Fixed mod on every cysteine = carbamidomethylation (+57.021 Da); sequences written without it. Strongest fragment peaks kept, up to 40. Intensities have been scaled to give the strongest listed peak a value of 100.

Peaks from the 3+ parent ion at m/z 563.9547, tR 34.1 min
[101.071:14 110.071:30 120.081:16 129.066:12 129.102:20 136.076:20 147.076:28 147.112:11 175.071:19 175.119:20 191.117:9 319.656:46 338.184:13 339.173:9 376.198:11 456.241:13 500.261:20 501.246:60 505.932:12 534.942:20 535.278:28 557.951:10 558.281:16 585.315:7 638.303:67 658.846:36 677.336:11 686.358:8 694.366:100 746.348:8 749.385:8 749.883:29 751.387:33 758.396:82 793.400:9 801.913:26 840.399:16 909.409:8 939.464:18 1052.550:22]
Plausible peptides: {"SSQAFRYVLHYYR": "99%"}
Monoisotopic mass: 1688.8423 Da; Precursor mass error: -0.0 ppm; Intensity explained: 88%; Backbone bonds with an ion: 12 of 12; Residues whose order the peaks leave open: none
Explained peaks: 101.07 = imm(Q); 110.07 = imm(H); 120.08 = imm(F); 136.08 = imm(Y); 147.08 = a2; 175.07 = b2; 175.12 = y1; 319.66 = y4++; 338.18 = y2; 339.17 = b6++; 376.20 = y5++; 501.25 = y3; 505.93 = y11+++; 534.94 = y12+++; 535.28 = y12+++ M+1; 557.95 = p-H2O+++; 558.28 = p-NH3+++; 585.32 = y8++; 638.30 = y4; 658.85 = y9++; 677.34 = b6; 694.37 = y10++; 749.88 = y11-NH3++; 751.39 = y5; 758.40 = y11++; 793.40 = y12-NH3++; 801.91 = y12++; 840.40 = b7; 939.46 = b8; 1052.55 = b9

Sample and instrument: Experimental condition: run type: standard. Fragmentation method: HCD. The peptides are synthetic standards.